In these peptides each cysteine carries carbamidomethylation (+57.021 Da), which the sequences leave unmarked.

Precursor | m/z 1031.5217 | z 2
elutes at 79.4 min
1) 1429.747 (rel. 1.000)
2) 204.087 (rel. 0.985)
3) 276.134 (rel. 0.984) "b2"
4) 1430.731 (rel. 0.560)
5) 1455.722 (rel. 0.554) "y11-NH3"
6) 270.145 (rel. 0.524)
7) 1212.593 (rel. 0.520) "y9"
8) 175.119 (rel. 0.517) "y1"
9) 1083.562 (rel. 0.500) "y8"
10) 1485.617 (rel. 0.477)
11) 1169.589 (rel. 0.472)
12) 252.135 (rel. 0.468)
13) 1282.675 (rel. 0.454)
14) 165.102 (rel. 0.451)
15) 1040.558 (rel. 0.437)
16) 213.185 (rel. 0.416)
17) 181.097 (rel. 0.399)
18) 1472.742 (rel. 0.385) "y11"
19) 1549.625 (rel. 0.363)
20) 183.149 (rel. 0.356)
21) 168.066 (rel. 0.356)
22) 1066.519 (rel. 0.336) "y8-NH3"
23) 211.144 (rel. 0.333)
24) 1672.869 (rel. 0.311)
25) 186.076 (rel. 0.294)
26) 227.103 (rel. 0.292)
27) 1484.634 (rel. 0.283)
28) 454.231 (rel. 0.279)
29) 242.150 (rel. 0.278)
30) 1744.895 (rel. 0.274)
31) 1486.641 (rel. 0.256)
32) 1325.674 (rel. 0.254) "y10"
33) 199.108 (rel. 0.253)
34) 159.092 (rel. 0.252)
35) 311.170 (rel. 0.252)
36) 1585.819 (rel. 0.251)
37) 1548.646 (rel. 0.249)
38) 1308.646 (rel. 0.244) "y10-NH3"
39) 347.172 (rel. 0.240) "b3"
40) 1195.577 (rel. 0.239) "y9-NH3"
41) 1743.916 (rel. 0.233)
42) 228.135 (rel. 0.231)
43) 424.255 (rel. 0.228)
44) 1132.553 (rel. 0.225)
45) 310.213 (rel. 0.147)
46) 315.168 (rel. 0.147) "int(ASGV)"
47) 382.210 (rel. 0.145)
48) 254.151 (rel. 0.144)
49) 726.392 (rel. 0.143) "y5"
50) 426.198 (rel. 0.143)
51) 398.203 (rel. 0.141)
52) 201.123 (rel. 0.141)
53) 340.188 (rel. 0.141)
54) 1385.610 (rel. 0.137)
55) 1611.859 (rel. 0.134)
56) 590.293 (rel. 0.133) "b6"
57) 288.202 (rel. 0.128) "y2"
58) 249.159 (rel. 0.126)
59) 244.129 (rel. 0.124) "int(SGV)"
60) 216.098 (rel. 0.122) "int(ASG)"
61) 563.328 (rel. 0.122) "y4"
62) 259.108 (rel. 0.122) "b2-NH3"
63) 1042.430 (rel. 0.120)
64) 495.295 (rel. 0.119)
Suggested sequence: FQASGVFLEGEK(carb)YQFLR [0.85]; other [0.15]
PTMs: carbamylation on K12 | Chemical formula: C96H140N24O27 | Calculated mass: 2061.0320 Da | Organism: Dreissena polymorpha | Precursor neutral mass: 2061.029 Da

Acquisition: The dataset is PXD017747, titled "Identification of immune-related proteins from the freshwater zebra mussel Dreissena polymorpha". The sample was prepared from Dreissena polymorpha. Proteins were digested with trypsin. Measured on Q Exactive HF.